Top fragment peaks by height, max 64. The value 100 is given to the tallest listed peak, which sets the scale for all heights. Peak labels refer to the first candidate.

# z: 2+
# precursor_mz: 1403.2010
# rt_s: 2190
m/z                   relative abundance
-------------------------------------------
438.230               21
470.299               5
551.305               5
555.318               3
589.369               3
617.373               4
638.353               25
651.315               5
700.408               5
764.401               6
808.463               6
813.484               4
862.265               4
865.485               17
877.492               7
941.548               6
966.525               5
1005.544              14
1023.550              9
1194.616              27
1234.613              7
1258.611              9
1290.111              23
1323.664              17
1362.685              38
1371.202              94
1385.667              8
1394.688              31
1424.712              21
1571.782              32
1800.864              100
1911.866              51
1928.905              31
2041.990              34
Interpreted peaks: 438.230 [y(4)], 638.353 [y(6) +SI], 808.463 [y(8) +GI], 865.485 [y(9) +G], 966.525 [y(10) +T], 1023.550 [y(11) +G], 1194.616 [y(13) +GN], 1323.664 [y(14) +E], 1424.712 [y(15) +T], 1571.782 [y(16) +F], 1800.864 [y(19) +GGD], 1928.905 [y(20) +Q], 2041.990 [y(21) +I], 1290.111 [y(25)++], 470.299 [b(4)], 617.373 [b(5) +F], 764.401 [b(6) +M[Oxidation]], 877.492 [b(7) +I], 1005.544 [b(8) +Q], 1234.613 [b(11) +GGD], 1911.866 [y(20)-NH3], 700.408 [b(6)-CH4SO], 941.548 [b(8)-CH4SO], 589.369 [a(5)], 1371.202 [p-CH4SO++], 1394.688 [p-NH3++]
Putative peptide: IIKDFM[Oxidation]IQGGDFTEGNGTGGISIYGAK
Match confidence: 99%
PTMs: oxidation on M6; Chemical formula: C124H193N31O41S; Theoretical neutral mass: 2804.3691 Da; Matched intensity: 89%; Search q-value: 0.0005; Neutral mass: 2804.387 Da

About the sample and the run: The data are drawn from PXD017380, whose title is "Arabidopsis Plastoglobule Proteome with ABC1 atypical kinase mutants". Derived from Arabidopsis thaliana. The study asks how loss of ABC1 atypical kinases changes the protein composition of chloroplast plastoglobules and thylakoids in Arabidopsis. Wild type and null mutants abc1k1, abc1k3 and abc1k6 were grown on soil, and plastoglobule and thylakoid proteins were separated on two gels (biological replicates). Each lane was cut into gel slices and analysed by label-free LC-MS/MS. Sample details: strain: Col-0; time: 2.5 weeks growth; medium: soil, 16 hour photoperiod. Cleaved with trypsin. MS/MS acquired on Q Exactive.